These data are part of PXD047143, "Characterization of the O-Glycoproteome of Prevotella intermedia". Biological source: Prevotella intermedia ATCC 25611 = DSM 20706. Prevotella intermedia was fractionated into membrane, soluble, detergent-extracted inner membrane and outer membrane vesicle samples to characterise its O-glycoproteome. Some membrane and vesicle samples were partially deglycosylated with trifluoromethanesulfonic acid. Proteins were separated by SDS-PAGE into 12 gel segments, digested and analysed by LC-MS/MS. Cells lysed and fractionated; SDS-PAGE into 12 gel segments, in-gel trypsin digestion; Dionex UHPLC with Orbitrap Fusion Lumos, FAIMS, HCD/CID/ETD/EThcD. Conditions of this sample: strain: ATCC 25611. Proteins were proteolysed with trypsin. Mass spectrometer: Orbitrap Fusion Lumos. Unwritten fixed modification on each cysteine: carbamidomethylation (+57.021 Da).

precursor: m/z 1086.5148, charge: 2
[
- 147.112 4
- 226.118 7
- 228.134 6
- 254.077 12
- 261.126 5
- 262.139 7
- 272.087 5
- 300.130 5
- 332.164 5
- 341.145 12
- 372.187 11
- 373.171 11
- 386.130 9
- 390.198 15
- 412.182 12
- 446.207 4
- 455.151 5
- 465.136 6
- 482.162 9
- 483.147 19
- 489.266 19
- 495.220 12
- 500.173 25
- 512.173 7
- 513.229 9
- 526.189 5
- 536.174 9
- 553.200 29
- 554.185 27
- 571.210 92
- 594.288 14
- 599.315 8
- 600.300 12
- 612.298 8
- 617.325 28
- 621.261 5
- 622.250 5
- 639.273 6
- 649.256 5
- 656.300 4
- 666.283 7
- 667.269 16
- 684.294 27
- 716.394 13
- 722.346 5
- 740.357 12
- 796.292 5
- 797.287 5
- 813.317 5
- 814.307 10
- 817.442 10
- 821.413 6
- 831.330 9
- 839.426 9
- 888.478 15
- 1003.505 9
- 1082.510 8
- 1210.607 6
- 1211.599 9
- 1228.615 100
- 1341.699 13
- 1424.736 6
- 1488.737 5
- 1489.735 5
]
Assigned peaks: 147.112 y1 +K; 262.139 y2 +D; 390.198 y3 +Q; 489.266 y4 +V; 617.325 y5 +Q; 716.394 y6 +V; 817.442 y7 +T; 888.478 y8 +A; 1003.505 y9 +D; 1228.615 y11 +PQ; 1341.699 y12 +I; 1488.737 y13 +M[+15.9949]; 272.087 b2 +[+42.0106]-ND; 386.130 b3 +N; 500.173 b4 +N; 571.210 b5 +A; 684.294 b6 +L; 831.330 b7 +M[+15.9949]; 372.187 y3-H2O; 373.171 y3-NH3; 599.315 y5-H2O; 600.300 y5-NH3; 1210.607 y11-H2O; 1211.599 y11-NH3; 1424.736 y13-CH4SO; 254.077 b2-H2O; 482.162 b4-H2O; 483.147 b4-NH3; 553.200 b5-H2O; 554.185 b5-NH3; 666.283 b6-H2O; 667.269 b6-NH3; 813.317 b7-H2O; 814.307 b7-NH3; 656.300 a6; 226.118 int. PQ; 228.134 int. VQ; 261.126 int. LM[+15.9949]; 300.130 int. NNA; 332.164 int. ALM[+15.9949]; 341.145 int. PQD; 412.182 int. PQDA; 446.207 int. NALM[+15.9949]; 513.229 int. PQDAT; 612.298 int. PQDATV; 1489.735 y13 M+1
Top hit: [+42.0106]-NDNNALM[+15.9949]IPQDATVQVQDK - 40%
Neutral mass: 2171.015 Da